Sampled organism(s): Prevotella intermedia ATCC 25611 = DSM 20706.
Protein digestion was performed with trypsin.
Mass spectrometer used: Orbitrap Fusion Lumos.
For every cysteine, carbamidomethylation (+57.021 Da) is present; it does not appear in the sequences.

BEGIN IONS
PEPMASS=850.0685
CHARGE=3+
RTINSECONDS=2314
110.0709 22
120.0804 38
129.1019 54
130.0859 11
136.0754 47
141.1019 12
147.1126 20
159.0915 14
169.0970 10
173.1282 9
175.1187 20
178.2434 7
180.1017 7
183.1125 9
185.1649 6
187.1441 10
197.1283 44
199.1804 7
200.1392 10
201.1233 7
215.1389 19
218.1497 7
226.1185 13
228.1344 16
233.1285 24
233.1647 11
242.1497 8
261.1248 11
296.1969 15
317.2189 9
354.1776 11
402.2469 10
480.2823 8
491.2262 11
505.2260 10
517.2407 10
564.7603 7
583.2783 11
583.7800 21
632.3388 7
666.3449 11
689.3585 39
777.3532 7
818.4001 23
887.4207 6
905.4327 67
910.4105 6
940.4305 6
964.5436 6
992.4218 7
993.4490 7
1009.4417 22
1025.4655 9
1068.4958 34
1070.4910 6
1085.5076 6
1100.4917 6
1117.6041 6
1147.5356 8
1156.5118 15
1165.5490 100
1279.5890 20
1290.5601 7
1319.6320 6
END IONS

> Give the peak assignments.
imm F 120.0804; imm Y 136.0754; y1 175.1187; NL-CO internal 200.1392; NL internal 228.1344; PY-CO internal 233.1285; PY internal 261.1248; y3 402.2469; b9++ 505.2260; y10++ 583.2783; y5 632.3388; y6 689.3585; y7 818.4001; y8-H2O 887.4207; y8 905.4327; b9-NH3 992.4218; b9 1009.4417; y9 1068.4958; y10-H2O 1147.5356; b10 1156.5118; y10 1165.5490; y11 1279.5890; b12-CH4SO 1319.6320

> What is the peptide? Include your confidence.
YGGNM[Oxidation]KDNLFLNPYSEGTENIR (90%)